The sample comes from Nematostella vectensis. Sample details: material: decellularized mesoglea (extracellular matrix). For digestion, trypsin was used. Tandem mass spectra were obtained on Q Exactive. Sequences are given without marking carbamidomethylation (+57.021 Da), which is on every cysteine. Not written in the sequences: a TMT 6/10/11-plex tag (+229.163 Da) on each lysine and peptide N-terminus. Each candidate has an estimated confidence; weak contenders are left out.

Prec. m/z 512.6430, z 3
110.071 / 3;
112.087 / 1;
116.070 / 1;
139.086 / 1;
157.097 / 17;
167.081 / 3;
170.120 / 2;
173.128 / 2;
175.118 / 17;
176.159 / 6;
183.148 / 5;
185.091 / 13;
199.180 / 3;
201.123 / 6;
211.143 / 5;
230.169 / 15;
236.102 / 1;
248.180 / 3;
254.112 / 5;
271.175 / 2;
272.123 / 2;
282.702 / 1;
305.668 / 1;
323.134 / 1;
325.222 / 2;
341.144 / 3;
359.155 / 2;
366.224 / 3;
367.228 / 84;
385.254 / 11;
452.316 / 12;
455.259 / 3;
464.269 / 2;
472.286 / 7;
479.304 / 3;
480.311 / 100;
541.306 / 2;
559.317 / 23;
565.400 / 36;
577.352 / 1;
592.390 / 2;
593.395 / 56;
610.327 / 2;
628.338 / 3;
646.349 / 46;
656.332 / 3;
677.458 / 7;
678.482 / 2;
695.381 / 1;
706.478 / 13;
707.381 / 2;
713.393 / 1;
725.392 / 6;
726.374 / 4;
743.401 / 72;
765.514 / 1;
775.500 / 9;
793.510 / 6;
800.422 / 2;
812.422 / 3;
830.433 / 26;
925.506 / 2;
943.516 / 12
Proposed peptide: HIILSPSSSPIR
How sure: almost certain
Modifications: only the fixed ones
Chemical formula: C66[13C]4H119N18[15N]O19
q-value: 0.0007
Protein: Uncharacterized protein (NEMVEDRAFT_v1g248429, A7T108)
Position in protein: 96-107
Measured neutral mass: 1534.907 Da
Labelled peaks:
ion	m/z
immonium H	110.071
immonium R-NH3	112.087
SP-CO internal	157.097
SP-H2O internal	167.081
LS-CO internal	173.128
y(1)	175.118
PI-CO internal	183.148
SP internal	185.091
LS internal	201.123
PI internal	211.143
whole tag	230.169
SPS-H2O internal	254.112
y(2)-NH3	271.175
SPS internal	272.123
SPSS internal	359.155
b(1)	367.228
y(3)	385.254
a(2)	452.316
y(4)-NH3	455.259
y(4)	472.286
b(2)	480.311
y(5)-H2O	541.306
y(5)	559.317
a(3)	565.400
b(3)	593.395
y(6)-H2O	628.338
y(6)	646.349
a(4)	678.482
b(4)	706.478
y(7)-H2O	725.392
y(7)-NH3	726.374
y(7)	743.401
a(5)	765.514
b(5)-H2O	775.500
b(5)	793.510
y(8)-H2O	812.422
y(8)	830.433
y(9)-H2O	925.506
y(9)	943.516